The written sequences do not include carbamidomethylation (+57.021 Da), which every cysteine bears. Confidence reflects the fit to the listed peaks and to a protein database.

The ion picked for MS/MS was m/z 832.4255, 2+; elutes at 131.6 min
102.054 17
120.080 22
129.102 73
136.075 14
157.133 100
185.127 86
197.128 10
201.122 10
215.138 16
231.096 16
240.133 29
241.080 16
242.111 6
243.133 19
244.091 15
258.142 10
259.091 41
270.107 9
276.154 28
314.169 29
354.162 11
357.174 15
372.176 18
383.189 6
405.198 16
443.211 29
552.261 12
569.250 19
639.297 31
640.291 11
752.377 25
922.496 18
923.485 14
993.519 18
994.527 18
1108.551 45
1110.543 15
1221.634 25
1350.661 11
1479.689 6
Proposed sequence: ALEEIDAGLLSFEKE
Certainty: secure, 99%
Modified residues: none
Chemical formula: C74H118N16O27
Precursor mass error: +0.7 ppm
Explained intensity: 77%
From protein: DNA-directed RNA polymerase subunit omega (rpoZ, O35011)
Species: Bacillus subtilis
Observed mass: 1662.836 Da
Fragment ions: 157.133 [a2] | 185.127 [b2] | 1108.551 [y10] | 259.091 [internal-EE] | 639.297 [y5] | 443.211 [b4] | 314.169 [b3] | 276.154 [y2] | 752.377 [y6] | 1221.634 [y11] | 120.080 [Imm-F] | 243.133 [internal-LE] | 372.176 [internal-LEE] | 994.527 [y9 13C] | 993.519 [y9] | 922.496 [y8] | 102.054 [Imm-E] | 405.198 [y3] | 215.138 [internal-LE-CO] | 241.080 [internal-EE-H2O] | 231.096 [internal-EE-CO] | 357.174 [internal-IDAG] | 244.091 [internal-DAG] | 552.261 [y4] | 354.162 [internal-LEE-H2O] | 1350.661 [y12] | 201.122 [internal-LS] | 258.142 [y2-H2O]

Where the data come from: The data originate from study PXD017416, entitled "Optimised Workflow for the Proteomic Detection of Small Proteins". Source organism: Bacillus subtilis subsp. subtilis str. 168. Sample conditions: strain: 168 trp+; material: cells (intracellular proteins); extract: Lys-C digest; method: Q Exactive, HCD. Fragmentation was carried out by HCD.